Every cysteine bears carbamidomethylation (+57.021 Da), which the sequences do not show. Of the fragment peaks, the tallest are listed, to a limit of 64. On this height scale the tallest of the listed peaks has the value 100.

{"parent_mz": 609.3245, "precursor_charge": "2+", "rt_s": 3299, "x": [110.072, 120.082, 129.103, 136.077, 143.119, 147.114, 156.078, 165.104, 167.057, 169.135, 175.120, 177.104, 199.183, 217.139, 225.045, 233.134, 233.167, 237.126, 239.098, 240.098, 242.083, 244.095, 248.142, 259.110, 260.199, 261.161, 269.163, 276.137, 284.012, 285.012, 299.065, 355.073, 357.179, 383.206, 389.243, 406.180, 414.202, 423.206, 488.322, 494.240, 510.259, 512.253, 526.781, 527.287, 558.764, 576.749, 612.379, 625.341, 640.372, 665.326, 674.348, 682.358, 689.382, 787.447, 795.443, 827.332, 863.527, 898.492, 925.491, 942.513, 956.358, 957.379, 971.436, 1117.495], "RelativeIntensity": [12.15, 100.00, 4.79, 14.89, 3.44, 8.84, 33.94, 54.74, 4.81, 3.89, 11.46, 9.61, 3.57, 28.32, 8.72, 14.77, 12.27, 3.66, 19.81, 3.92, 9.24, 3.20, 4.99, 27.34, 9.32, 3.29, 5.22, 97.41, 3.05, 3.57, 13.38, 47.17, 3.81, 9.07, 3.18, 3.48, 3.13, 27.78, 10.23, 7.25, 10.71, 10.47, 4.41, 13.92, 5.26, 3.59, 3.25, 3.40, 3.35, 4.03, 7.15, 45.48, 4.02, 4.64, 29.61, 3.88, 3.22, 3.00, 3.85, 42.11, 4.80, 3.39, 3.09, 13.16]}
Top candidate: FQFIGIENIH (0.99)
PTMs: none
Chemical formula: C58H84N14O15
Calculated monoisotopic mass: 1216.6241 Da
Share of listed intensity explained: 56%
From protein: Phosphatidylinositol-3-phosphate phosphatase MTMR7 (MTMR7, Q9Y216)
Species: Homo sapiens
Order not fixed by the main ion series: F1-Q2
Explained peaks: immonium H at 110.072; immonium F at 120.082; y1 at 156.078; FI-CO internal at 233.167; EN internal at 244.095; a2 at 248.142; b2-NH3 at 259.110; FI internal at 261.161; y2 at 269.163; b2 at 276.137; IEN internal at 357.179; y3 at 383.206; b3-NH3 at 406.180; GIEN internal at 414.202; b3 at 423.206; y4-H2O at 494.240; y4 at 512.253; y9-H2O++ at 526.781; y5 at 625.341; y6-NH3 at 665.326; y6 at 682.358; y7 at 795.443; y8-NH3 at 925.491; y8 at 942.513

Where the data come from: The sample under study is from Homo sapiens. The method of fragmentation was HCD.